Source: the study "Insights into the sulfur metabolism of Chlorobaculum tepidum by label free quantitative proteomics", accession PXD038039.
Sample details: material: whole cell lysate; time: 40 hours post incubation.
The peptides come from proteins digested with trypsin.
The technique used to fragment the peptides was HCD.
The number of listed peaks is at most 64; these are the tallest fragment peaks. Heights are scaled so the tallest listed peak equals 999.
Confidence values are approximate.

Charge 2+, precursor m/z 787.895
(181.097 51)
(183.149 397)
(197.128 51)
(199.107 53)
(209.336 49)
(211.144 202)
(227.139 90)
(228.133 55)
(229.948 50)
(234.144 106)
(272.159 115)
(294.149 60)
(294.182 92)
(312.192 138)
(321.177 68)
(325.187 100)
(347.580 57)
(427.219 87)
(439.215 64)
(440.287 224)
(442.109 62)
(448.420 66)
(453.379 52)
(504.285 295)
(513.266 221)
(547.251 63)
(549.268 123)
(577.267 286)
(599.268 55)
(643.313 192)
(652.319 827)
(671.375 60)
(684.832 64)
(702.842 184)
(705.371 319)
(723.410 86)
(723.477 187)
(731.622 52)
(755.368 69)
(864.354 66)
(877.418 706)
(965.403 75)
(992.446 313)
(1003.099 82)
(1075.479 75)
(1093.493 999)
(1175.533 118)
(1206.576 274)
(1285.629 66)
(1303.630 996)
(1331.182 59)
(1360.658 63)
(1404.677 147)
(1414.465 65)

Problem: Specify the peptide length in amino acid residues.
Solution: 15 residues.

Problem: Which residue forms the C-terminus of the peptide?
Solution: Lysine, K.

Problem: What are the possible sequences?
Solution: AVTPLTDGDRPMSSK - 0.99

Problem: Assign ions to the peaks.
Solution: 181.097 -> int. TP-H2O, 183.149 -> int. PL-CO, 199.107 -> int. TP, 211.144 -> int. PL, 234.144 -> y2+, 272.159 -> b3+, 294.182 -> int. TPL-H2O, 312.192 -> int. TPL, 321.177 -> y3+, 427.219 -> int. PLTD, 439.215 -> y8++, 547.251 -> y10++, 549.268 -> y5+, 599.268 -> int. PLTDGD, 643.313 -> y12-H2O++, 652.319 -> y12++, 702.842 -> y13++, 705.371 -> y6+, 877.418 -> y8+, 992.446 -> y9+, 1075.479 -> y10-H2O+, 1093.493 -> y10+, 1206.576 -> y11+, 1285.629 -> y12-H2O+, 1303.630 -> y12+, 1404.677 -> y13+